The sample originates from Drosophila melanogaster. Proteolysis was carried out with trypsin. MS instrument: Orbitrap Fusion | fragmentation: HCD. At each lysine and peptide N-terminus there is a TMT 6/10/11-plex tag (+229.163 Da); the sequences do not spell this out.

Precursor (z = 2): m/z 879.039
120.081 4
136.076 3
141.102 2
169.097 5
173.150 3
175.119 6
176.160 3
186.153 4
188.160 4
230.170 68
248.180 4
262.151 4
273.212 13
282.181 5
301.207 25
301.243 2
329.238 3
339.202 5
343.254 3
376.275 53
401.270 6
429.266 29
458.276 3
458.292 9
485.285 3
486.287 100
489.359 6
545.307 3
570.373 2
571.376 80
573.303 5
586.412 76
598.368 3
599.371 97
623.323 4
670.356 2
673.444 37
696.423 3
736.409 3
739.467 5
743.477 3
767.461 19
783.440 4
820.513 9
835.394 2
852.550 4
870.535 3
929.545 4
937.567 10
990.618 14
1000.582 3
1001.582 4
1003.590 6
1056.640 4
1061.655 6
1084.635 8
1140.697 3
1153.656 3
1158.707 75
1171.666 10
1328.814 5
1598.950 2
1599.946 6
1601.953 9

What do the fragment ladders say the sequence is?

The precursor ion (m/z 879.039, charge 2+) has a neutral mass of 1756.063 Da.

y ions, from the C-terminus, starting at water plus a proton (19.018):
y1 376.275: +357.257 = K(+229.16)
y2 489.359: +113.084 = L/I
y3 586.412: +97.053 = P
y4 673.444: +87.032 = S
y5 820.513: +147.069 = F
y7 990.618: +170.105 = a gap that may be A + V, or G + L/I (this step gives no order)
y8 1061.655: +71.037 = A
y9 1158.707: +97.052 = P
y11 1328.814: +170.107 = a gap that may be A + V, or G + L/I (this step gives no order)
The whole peptide (MH+) lies 428.26 above the last y ion, matching a gap that may be A + Q, after taking off the terminal +229.16 (this step gives no order)

b ladder as read from the N-terminus, with a proton (1.007) as the base:
b1 301.207: +300.200 = A with the terminal +229.16
b2 429.266: +128.059 = Q
b3 486.287: +57.021 = G
b4 599.371: +113.084 = L/I
b5 696.423: +97.052 = P
b6 767.461: +71.038 = A
b8 937.567: +170.106 = a gap that may be A + V, or G + L/I (this step gives no order)
b9 1084.635: +147.068 = F
b10 1171.666: +87.031 = S
From the final b ion to the full peptide (MH+, water subtracted): 567.39 = an unresolved gap

Partial sequence: AQGLPA[170.106]FSPLK. Mass does not tell L from I, so L stands for either.

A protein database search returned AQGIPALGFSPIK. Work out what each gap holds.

The gap of 170.106 is LG, calculated 170.106.
Peptide mass: 1756.065 Da (calculated).

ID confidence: very high, 99%
Peaks accounted for: 376.275 [y1] | 489.359 [y2] | 586.412 [y3] | 673.444 [y4] | 820.513 [y5] | 990.618 [y7] | 1061.655 [y8] | 1158.707 [y9] | 1328.814 [y11] | 301.207 [b1] | 429.266 [b2] | 486.287 [b3] | 599.371 [b4] | 696.423 [b5] | 767.461 [b6] | 937.567 [b8] | 1084.635 [b9] | 1171.666 [b10] | 1140.697 [y9-H2O] | 1153.656 [b10-H2O] | 273.212 [a1] | 401.270 [a2] | 458.292 [a3] | 571.376 [a4] | 739.467 [a6] | 1056.640 [a9] | 141.102 [PA-CO internal] | 169.097 [PA internal] | 282.181 [IPA internal] | 339.202 [GIPA internal] | 573.303 [PALGFS internal] | 120.081 [immonium F] | 230.170 [tag ion]